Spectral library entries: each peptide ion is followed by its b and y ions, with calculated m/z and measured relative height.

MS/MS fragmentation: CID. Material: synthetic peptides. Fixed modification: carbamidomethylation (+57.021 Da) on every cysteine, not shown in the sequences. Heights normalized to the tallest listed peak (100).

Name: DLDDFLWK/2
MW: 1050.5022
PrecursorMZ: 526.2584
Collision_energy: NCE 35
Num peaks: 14
229.118 24 b2
333.192 13 y2
344.145 5 b3
412.203 1 y6²⁺
446.276 4 y3
459.172 2 b4
468.745 1 y7²⁺
593.345 4 y4
606.241 3 b5
708.372 11 y5
719.325 9 b6
823.398 100 y6
905.404 8 b7
936.483 1 y7

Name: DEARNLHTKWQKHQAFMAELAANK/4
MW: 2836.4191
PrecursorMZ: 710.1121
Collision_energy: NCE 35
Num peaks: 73
202.119 1 y4²⁺
245.077 3 b2
261.156 6 y2
313.154 2 b8³⁺
316.114 1 b3
323.182 3 y6²⁺
332.193 9 y3
350.175 3 b6²⁺
355.853 1 b9³⁺
403.230 15 y4
418.704 12 b7²⁺
424.221 1 y8²⁺
444.224 2 y12³⁺
460.565 5 b11³⁺
469.228 11 b8²⁺
472.215 4 b4
486.922 3 y13³⁺
497.755 3 y9²⁺
503.264 1 b12³⁺
516.314 23 y5
533.273 23 y10²⁺
533.275 23 b9²⁺
548.950 8 b13³⁺
586.258 27 b5
591.635 34 y15³⁺
591.636 34 b14³⁺
597.303 11 y11²⁺
615.315 62 b15³⁺
626.315 15 b10²⁺
634.333 25 y16³⁺
645.357 34 y6
664.338 41 b16³⁺
665.832 46 y12²⁺
690.344 69 b11²⁺
699.342 29 b6
716.394 22 y7
729.880 5 y13²⁺
731.697 27 b18³⁺
751.397 11 y19³⁺
754.392 43 b12²⁺
774.711 37 b19³⁺
789.411 4 y20³⁺
793.909 6 y14²⁺
812.406 35 b20³⁺
836.401 100 b7
841.445 7 y21³⁺
847.434 36 y8
859.764 38 b22³⁺
886.949 29 y15²⁺
886.951 29 b14²⁺
897.778 36 b23³⁺
922.469 11 b15²⁺
937.449 9 b8
950.996 19 y16²⁺
994.503 40 y9
1001.520 28 y17²⁺
1065.540 29 y10
1065.544 29 b9
1097.042 2 b18²⁺
1126.591 1 y19²⁺
1161.563 5 b19²⁺
1183.613 1 y20²⁺
1193.598 8 y11
1218.105 1 b20²⁺
1251.623 1 b10
1253.624 1 b21²⁺
1261.663 1 y21²⁺
1289.143 1 b22²⁺
1297.182 1 y22²⁺
1330.657 2 y12
1361.703 1 y23²⁺
1379.682 1 b11
1458.752 1 y13

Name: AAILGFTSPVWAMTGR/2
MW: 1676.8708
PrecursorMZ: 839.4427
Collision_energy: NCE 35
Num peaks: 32
256.166 5 b3
333.188 5 y3
369.250 9 b4
426.271 11 b5
459.237 3 y8²⁺
464.229 12 y4
535.266 19 y5
553.277 2 y10²⁺
573.340 23 b6
626.811 5 y11²⁺
655.322 6 y12²⁺
674.387 33 b7
711.864 38 y13²⁺
721.345 19 y6
761.419 32 b8
768.406 13 y14²⁺
820.413 13 y7
858.472 1 b9
917.466 100 y8
957.540 11 b10
1004.498 92 y9
1105.546 72 y10
1143.620 10 b11
1214.657 8 b12
1252.614 31 y11
1309.636 53 y12
1345.697 6 b13
1422.720 4 y13
1446.745 4 b14
1503.766 2 b15
1535.804 1 y14
1606.841 1 y15

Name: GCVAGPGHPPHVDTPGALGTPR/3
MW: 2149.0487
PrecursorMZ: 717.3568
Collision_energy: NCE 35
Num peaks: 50
218.059 3 b2
272.166 1 y5²⁺
272.172 1 y2
317.128 6 b3
336.195 1 y7²⁺
373.219 1 y3
384.722 3 y8²⁺
388.165 4 b4
417.190 2 b9²⁺
430.241 3 y4
435.246 1 y9²⁺
445.186 3 b5
534.246 8 b11²⁺
542.239 1 b6
542.293 1 y11²⁺
543.325 3 y5
583.780 11 b12²⁺
599.261 1 b7
610.823 2 y12²⁺
614.362 3 y6
641.293 12 b13²⁺
659.349 2 y13²⁺
671.383 3 y7
691.817 19 b14²⁺
707.875 57 y14²⁺
736.320 14 b8
740.344 1 b15²⁺
768.436 19 y8
768.854 19 b16²⁺
776.405 6 y15²⁺
804.916 5 y16²⁺
833.372 1 b9
853.442 65 y17²⁺
860.915 3 b18²⁺
869.484 10 y9
881.953 100 y18²⁺
889.426 1 b19²⁺
917.471 92 y19²⁺
939.949 1 b20²⁺
967.006 31 y20²⁺
984.511 8 y10
988.476 1 b21²⁺
1067.484 1 b11
1083.579 2 y11
1166.552 1 b12
1220.638 1 y12
1281.579 1 b13
1317.691 1 y13
1382.627 1 b14
1414.744 2 y14